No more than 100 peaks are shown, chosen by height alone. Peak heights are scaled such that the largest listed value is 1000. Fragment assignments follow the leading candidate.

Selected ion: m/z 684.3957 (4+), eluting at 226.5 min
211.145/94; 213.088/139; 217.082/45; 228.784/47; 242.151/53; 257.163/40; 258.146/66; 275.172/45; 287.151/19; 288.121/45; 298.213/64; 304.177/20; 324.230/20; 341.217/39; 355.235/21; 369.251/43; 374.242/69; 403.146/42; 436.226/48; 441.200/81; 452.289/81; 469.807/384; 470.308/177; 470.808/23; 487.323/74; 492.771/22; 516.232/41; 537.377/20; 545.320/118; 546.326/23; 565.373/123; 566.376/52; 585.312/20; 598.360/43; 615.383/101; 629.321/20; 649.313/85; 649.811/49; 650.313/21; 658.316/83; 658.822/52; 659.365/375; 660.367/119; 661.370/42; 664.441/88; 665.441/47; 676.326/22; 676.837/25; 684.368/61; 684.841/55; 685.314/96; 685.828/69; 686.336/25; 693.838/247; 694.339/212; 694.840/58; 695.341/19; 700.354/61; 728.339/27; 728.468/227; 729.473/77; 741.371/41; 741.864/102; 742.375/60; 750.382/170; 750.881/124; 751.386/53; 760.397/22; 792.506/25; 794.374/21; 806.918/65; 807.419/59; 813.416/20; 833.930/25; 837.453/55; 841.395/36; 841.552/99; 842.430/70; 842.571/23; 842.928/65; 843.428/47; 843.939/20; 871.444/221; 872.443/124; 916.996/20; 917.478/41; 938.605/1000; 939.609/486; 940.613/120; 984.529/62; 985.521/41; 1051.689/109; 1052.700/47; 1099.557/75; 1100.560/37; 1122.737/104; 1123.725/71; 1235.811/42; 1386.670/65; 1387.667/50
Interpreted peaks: y2 at 275.17, y3 at 374.24, y4 at 487.32, y5 at 615.38, y6 at 728.47, y7 at 841.55, y8 at 938.61, y8^2+ at 469.81, y9 at 1051.69, y10 at 1122.74, y11 at 1235.81, b2 at 304.18, b4 at 545.32, b5 at 659.37, b7 at 871.44, b7^2+ at 436.23, b8 at 984.53, b8^2+ at 492.77, b9 at 1099.56, b11^2+ at 658.32, b12 at 1386.67, b12^2+ at 693.84, b13^2+ at 750.38, b14^2+ at 806.92, y2-H2O at 257.16, y2-NH3 at 258.15, y5-NH3 at 598.36, b2-NH3 at 287.15, b11-H2O^2+ at 649.31, b13-H2O^2+ at 741.37, b13-NH3^2+ at 741.86, b15-NH3^2+ at 833.93, int. LP at 211.15, int. PD at 213.09, int. SE at 217.08, int. LQ at 242.15, int. SEA at 288.12, int. ALL at 298.21, int. LPL at 324.23, int. QLV at 341.22, int. LLQ at 355.24, int. ALLA at 369.25, int. DSEA at 403.15, int. PDLD at 441.20, int. PLLQ at 452.29, int. PLLQL at 565.37, int. PLLQLV at 664.44, y8^2+ isotope at 470.31, y8^2+ 2nd isotope at 470.81, b4 isotope at 546.33, int. PLLQL isotope at 566.38, b11-H2O^2+ isotope at 649.81, b11-H2O^2+ 2nd isotope at 650.31, b11^2+ isotope at 658.82, b5 isotope at 660.37, b5 2nd isotope at 661.37, int. PLLQLV isotope at 665.44, b12^2+ isotope at 694.34, b12^2+ 2nd isotope at 694.84, b12^2+ 3rd isotope at 695.34, y6 isotope at 729.47, b13^2+ isotope at 750.88, b13^2+ 2nd isotope at 751.39, b14^2+ isotope at 807.42, b7 isotope at 872.44, y8 isotope at 939.61, y8 2nd isotope at 940.61, y9 isotope at 1052.70, b9 isotope at 1100.56, b12 isotope at 1387.67
Putative peptide: FRLQNPDLDSEALLALPLLQLVQK [high, 99%]
Calculated monoisotopic mass: 2733.5429 Da
Precursor error: +3.9 ppm
Cleavages seen: 18 of 23
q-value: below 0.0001
Taxon: Mus musculus
Neutral mass: 2733.554 Da
Order taken from the database: F1-R2, L3-Q4, P6-D7, S10-E11, Q23-K24

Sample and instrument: The analysed material came from Mus musculus. Sample conditions: material: primary hepatocytes; genotype: liver-specific Cluh knockout. Proteolysis was carried out with trypsin. Tandem mass spectra were obtained on Q Exactive by means of HCD fragmentation.